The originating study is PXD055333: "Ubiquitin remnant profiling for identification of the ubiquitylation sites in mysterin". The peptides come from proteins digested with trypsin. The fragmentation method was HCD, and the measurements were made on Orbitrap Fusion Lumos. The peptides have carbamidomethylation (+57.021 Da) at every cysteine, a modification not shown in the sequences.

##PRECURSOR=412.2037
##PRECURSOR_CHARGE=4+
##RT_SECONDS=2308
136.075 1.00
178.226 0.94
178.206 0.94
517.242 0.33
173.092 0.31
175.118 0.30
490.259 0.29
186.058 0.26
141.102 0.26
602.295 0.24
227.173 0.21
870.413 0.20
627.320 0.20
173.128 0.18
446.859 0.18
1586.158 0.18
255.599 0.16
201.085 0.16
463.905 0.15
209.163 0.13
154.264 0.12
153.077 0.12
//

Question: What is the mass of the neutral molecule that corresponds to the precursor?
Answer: 1644.786 Da, found by subtracting 1.00728 from the m/z and multiplying the difference by 4.

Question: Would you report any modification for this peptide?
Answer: Yes, the peptide is modified: a diglycine remnant of ubiquitin on K3.

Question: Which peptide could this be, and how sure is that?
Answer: AEK(gg)GLYNEHTVDR, 99%

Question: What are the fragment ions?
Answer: 136.075 is immonium Y, 173.092 is a2, 175.118 is y1, 201.085 is b2, 490.259 is y4, 517.242 is y8++, 602.295 is y10++, 627.320 is y5, 870.413 is y7